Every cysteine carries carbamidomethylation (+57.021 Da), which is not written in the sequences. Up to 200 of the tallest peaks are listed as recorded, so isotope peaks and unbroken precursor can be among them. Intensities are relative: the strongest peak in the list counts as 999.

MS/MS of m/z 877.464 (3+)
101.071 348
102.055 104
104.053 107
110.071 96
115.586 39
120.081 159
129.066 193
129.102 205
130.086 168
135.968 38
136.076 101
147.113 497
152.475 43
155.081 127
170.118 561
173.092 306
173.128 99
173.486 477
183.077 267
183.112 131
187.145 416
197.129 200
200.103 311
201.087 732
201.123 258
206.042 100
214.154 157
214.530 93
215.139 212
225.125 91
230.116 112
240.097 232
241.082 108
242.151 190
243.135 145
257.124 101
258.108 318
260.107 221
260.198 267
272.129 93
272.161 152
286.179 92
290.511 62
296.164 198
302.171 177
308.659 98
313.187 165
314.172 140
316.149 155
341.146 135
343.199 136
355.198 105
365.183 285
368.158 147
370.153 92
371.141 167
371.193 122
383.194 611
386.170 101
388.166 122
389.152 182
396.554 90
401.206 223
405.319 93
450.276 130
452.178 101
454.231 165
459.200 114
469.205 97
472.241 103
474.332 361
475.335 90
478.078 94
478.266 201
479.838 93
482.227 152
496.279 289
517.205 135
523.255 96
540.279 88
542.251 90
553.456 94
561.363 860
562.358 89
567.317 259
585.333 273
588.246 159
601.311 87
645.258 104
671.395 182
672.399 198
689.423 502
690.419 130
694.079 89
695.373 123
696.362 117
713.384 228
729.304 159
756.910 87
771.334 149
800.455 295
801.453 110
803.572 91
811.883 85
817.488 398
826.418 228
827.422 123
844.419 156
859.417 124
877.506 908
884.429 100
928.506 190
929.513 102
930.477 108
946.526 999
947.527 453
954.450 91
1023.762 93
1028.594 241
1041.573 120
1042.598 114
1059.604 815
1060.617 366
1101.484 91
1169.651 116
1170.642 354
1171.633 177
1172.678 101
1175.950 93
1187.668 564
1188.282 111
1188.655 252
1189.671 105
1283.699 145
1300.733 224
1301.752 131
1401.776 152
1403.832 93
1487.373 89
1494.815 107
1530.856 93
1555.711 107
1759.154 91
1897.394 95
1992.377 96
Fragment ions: {"147.113": "y1 +K", "260.198": "y2 +L", "474.332": "y3 +K[hydroxyisobutyryl]", "561.363": "y4 +S", "689.423": "y5 +Q", "817.488": "y6 +Q", "946.526": "y7 +E", "1059.604": "y8 +L", "1187.668": "y9 +Q", "201.087": "b2 +EA", "314.172": "b3 +L", "401.206": "b4 +S", "585.333": "b6 +LA", "713.384": "b7 +Q", "844.419": "b8 +M", "129.102": "y1-H2O", "130.086": "y1-NH3", "672.399": "y5-NH3", "800.455": "y6-NH3", "928.506": "y7-H2O", "1042.598": "y8-NH3", "1169.651": "y9-H2O", "1170.642": "y9-NH3", "756.910": "y12-NH3^2+", "183.077": "b2-H2O", "296.164": "b3-H2O", "383.194": "b4-H2O", "496.279": "b5-H2O", "567.317": "b6-H2O", "695.373": "b7-H2O", "696.362": "b7-NH3", "826.418": "b8-H2O", "102.055": "a1", "173.092": "a2", "286.179": "a3", "173.128": "int. LS-CO", "183.112": "int. LS-H2O", "187.145": "int. TL-CO", "197.129": "int. TL-H2O", "200.103": "int. AQ", "201.123": "int. LS", "214.154": "int. LQ-CO", "215.139": "int. TL", "225.125": "int. LE-H2O", "230.116": "int. QT", "240.097": "int. QE-H2O", "242.151": "int. LQ", "243.135": "int. LE", "257.124": "int. QQ", "258.108": "int. QE", "260.107": "int. QM", "272.161": "int. ALS", "302.171": "int. SK[hydroxyisobutyryl]", "313.187": "int. LAQ", "343.199": "int. QTL", "368.158": "int. QEQ-H2O", "371.141": "int. MQE-H2O", "371.193": "int. QLE", "386.170": "int. QEQ", "388.166": "int. QMQ", "389.152": "int. MQE", "472.241": "int. EQTL", "101.071": "Q immonium", "104.053": "M immonium", "475.335": "y3 isotope", "801.453": "y6-NH3 isotope", "827.422": "b8-H2O isotope", "929.513": "y7-H2O isotope", "947.527": "y7 isotope", "1060.617": "y8 isotope"}
Match: EALSLAQMQEQTLQLEQQSK[hydroxyisobutyryl]LK
Conf.: very likely, 90%
Mods: hydroxyisobutyrylation on K20 | Chemical formula: C112H192N30O40S | Theoretical neutral mass: 2629.3633 Da | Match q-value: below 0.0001 | Order not fixed by the main ion series: E1-A2, L5-A6, Q9-L13

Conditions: The biological source of the sample is Mus musculus. Digested with trypsin. Acquisition: HCD on Q Exactive Plus.